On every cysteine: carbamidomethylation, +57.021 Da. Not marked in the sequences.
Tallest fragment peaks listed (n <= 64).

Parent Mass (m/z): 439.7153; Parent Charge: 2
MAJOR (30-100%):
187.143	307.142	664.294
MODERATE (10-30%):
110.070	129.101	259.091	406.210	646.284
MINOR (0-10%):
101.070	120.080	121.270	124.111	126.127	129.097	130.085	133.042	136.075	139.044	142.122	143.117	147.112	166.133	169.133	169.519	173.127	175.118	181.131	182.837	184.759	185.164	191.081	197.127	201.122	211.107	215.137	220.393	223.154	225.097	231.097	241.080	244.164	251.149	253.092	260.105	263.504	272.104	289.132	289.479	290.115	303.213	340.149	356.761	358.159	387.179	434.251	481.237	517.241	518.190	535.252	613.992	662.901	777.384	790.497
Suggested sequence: TIEEVCK
Chance of being right: 99%
Could also be: none
Mods: only the fixed ones
Chemical formula: C36H63N9O14S
Protein match: Hemerythrin HHE cation binding domain protein (Fjoh_4057, A5FCK3)
Location: 37-43
Order taken from the database: none
Ion assignments: y1-H2O 129.101, y1-NH3 130.085, Imm-C(cam) 133.042, y1 147.112, a2 187.143, b2-H2O 197.127, b2 215.137, EE-CO internal 231.097, EE-H2O internal 241.080, EE internal 259.091, VC internal 260.105, y2-H2O 289.132, y2-NH3 290.115, y2 307.142, EEV-H2O internal 340.149, EEV internal 358.159, y3 406.210, y4-H2O 517.241, EEVC internal 518.190, y4 535.252, y5-H2O 646.284, y5 664.294, y6 777.384

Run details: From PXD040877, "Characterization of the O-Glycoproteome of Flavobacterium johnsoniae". The biological source of the sample is Flavobacterium johnsoniae UW101. Recorded for this sample: strain: UW101; material: soluble fraction; extract: SDS-PAGE gel bands, trypsin digest. Proteolytic enzyme: trypsin. The peptides were measured on Orbitrap Fusion Lumos.